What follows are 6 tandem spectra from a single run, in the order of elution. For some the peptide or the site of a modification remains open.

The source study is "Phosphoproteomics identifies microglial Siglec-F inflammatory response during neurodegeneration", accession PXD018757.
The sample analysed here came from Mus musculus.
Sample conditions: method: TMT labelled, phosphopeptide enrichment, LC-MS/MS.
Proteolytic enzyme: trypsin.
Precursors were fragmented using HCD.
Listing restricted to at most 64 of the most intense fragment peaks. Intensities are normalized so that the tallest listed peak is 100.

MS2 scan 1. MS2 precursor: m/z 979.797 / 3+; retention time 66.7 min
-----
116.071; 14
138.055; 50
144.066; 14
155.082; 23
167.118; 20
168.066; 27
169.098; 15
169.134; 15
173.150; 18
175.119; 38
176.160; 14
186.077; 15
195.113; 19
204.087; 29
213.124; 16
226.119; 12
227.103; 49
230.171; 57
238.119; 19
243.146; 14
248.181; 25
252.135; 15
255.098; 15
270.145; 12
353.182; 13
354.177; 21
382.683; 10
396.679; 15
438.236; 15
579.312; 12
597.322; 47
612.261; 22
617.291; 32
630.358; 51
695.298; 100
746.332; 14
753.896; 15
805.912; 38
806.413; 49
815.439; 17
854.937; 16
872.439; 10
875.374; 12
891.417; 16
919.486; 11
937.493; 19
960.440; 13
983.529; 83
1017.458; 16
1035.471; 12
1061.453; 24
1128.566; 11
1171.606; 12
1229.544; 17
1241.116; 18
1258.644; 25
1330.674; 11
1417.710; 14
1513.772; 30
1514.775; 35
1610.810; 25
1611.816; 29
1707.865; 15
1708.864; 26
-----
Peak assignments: y1 175.119, y6 630.358, y8 815.439, y10 983.529, y12 1171.606, y13 1258.644, y16 1513.772, y17 1610.810, y17++ 805.912, y18 1707.865, b4 612.261, b5-H3PO4 695.298, b7-H3PO4 891.417, b9-H3PO4 1035.471, internal-PAG 226.119, internal-GPP 252.135, internal-TPA 270.145, internal-PPSA 353.182, internal-PAGQ 354.177, internal-PVSGP 438.236, cleaved tag 230.171, y17++ 13C 806.413, y16 13C 1514.775, y17 13C 1611.816, y18 13C 1708.864
Candidate: [+229.1629]-S[+79.9663]SGAT[+79.9663]PVSGPPPPSASSTPAGQPTAVSR, 55%; [+229.1629]-SS[+79.9663]GAT[+79.9663]PVSGPPPPSASSTPAGQPTAVSR, 30%

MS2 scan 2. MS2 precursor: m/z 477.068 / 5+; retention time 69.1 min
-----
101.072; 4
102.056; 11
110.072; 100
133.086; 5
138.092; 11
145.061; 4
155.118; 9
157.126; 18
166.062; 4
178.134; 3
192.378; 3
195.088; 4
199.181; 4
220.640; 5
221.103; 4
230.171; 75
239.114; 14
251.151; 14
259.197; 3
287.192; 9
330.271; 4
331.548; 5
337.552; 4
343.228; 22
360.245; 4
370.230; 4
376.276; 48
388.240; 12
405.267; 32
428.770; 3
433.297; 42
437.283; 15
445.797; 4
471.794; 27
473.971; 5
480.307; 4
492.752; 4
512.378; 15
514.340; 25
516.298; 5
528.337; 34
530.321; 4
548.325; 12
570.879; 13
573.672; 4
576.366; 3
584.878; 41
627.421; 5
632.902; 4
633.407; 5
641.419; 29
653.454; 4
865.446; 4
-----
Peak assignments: y1 376.276, y2 433.297, y3 548.325, y6 865.446, b1 287.192, b2 388.240, b3 516.298, b4++ 437.283, y7-H2O++ 492.752, b2-H2O 370.230, b4-NH3++ 428.770, b5-H3PO4++ 471.794, b6-H3PO4++ 528.337, b7-H3PO4++ 584.878, b8-H3PO4++ 641.419, a1 259.197, a2 360.245, internal-HT-H2O 221.103, internal-HT 239.114, internal-IH 251.151, immonium Q 101.072, immonium E 102.056, immonium H 110.072, cleaved tag 230.171
Candidate: [+229.1629]-GTQK[+229.1629]S[+79.9663]IIIHTSEDGK[+229.1629], 99%

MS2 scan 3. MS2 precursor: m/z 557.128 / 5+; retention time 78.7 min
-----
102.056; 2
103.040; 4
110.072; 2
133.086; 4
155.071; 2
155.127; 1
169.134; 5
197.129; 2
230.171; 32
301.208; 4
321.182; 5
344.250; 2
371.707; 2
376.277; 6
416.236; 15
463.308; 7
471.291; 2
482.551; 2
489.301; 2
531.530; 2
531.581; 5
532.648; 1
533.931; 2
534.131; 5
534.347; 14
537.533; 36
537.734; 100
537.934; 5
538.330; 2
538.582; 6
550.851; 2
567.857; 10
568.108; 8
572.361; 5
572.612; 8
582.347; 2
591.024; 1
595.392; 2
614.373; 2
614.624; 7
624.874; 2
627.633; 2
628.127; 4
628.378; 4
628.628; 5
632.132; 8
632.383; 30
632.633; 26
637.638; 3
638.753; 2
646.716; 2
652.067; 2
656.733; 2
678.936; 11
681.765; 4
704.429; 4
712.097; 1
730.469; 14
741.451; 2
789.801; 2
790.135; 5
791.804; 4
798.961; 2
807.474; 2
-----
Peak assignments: y1 376.277, y2 463.308, y3 534.347, y5 730.469, y9++ 678.936, y12+++ 638.753, y13+++ 681.765, b1 301.208, b2 416.236, b4-H3PO4++ 321.182, b11-H3PO4++ 798.961, precursor-H3PO4^5 537.533, immonium E 102.056, cleaved tag 230.171, precursor-H3PO4^5 13C 537.734, precursor-H3PO4^5 13C2 537.934
Candidate: [+229.1629]-ADS[+79.9663]RESLK[+229.1629]PATK[+229.1629]PVASK[+229.1629], 75%; [+229.1629]-ADSRES[+79.9663]LK[+229.1629]PATK[+229.1629]PVASK[+229.1629], 20%

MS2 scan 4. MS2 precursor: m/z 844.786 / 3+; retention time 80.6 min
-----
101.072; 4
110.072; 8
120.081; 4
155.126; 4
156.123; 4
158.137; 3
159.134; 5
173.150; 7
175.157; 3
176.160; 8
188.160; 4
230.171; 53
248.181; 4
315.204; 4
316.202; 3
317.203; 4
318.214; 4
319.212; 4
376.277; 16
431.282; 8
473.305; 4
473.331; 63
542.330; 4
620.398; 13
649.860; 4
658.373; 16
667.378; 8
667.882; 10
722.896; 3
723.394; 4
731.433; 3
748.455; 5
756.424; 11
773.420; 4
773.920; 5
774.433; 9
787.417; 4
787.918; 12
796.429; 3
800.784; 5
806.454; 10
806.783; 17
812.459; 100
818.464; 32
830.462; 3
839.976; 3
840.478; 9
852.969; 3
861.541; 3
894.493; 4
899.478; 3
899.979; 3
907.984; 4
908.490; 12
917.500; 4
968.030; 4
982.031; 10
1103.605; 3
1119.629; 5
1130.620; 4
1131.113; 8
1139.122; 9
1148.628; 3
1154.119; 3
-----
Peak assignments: y1 376.277, y2 473.331, y3 620.398, y4 748.455, y5 861.541, y7 1119.629, y10++ 839.976, b1 317.203, b2 473.305, y4-NH3 731.433, b3-H3PO4 542.330, b5-H3PO4 756.424, b8-H3PO4++ 658.373, b9-H3PO4++ 722.896, b10-H3PO4++ 787.417, b12-H3PO4++ 907.984, immonium Q 101.072, immonium F 120.081, cleaved tag 230.171, b9-H3PO4++ 13C 723.394
Candidate: [+229.1629]-SRS[+79.9663]VDK[+229.1629]SDEELQFPK[+229.1629], 75%; [+229.1629]-SRSVDK[+229.1629]S[+79.9663]DEELQFPK[+229.1629], 20%

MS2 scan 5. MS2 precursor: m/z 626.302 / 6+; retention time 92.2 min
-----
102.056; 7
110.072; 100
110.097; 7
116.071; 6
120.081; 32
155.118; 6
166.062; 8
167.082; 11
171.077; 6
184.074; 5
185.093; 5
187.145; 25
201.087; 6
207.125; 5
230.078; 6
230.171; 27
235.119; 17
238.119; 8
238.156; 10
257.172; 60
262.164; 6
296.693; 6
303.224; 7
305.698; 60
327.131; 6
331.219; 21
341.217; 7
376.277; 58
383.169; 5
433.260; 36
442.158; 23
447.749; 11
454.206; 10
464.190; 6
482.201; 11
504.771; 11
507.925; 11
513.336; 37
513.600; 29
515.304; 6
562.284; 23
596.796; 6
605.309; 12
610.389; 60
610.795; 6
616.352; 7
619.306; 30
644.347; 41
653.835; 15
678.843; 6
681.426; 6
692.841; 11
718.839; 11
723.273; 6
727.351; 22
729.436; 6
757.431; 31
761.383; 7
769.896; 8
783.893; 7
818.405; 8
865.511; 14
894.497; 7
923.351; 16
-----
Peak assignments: y1 376.277, y2 513.336, y2++ 257.172, y3 610.389, y3++ 305.698, y4 681.426, y4++ 341.217, y6 865.511, y6++ 433.260, y9++ 605.309, y10++ 653.835, b1 331.219, b3 515.304, b4 644.347, b5 757.431, b6 894.497, b6++ 447.749, b7++ 504.771, b8++ 562.284, b9++ 619.306, b10++ 692.841, y9-NH3++ 596.796, b9-NH3++ 610.795, b11-H3PO4++ 727.351, b12-H3PO4++ 783.893, a1 303.224, a4 616.352, a5 729.436, internal-PS-H2O 167.082, internal-PS 185.093, internal-AE 201.087, internal-HP-CO 207.125, internal-ND 230.078, internal-HP 235.119, internal-PND 327.131, internal-PNDD 442.158, internal-HPND 464.190, immonium E 102.056, immonium H 110.072, immonium F 120.081, cleaved tag 230.171
Candidate: [+229.1629]-TPSELHNDNFS[+79.9663]LSTIAEGSHPNDDPSAPHK[+229.1629], 95%

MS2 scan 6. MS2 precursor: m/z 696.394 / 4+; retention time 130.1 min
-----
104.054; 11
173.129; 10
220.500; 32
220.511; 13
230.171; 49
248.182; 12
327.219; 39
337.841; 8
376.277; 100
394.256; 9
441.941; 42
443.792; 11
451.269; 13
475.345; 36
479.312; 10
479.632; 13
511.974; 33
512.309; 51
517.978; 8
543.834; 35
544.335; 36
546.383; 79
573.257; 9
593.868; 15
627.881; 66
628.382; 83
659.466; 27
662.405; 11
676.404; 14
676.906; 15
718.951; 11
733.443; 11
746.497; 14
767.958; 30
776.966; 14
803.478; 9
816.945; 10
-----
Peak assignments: y1 376.277, y2 475.345, y3 546.383, y4 659.466, y5 746.497, b3++ 394.256, b4++ 443.792, b5++ 479.312, b6++ 543.834, b8-H3PO4++ 627.881, b9-H3PO4++ 676.404, b11-NH3++ 816.945, immonium M 104.054, cleaved tag 230.171, b6++ 13C 544.335, b8-H3PO4++ 13C 628.382, b9-H3PO4++ 13C 676.906
Candidate: [+229.1629]-AK[+229.1629]EVAEVS[+79.9663]PLSAANMSIAVK[+229.1629], 99%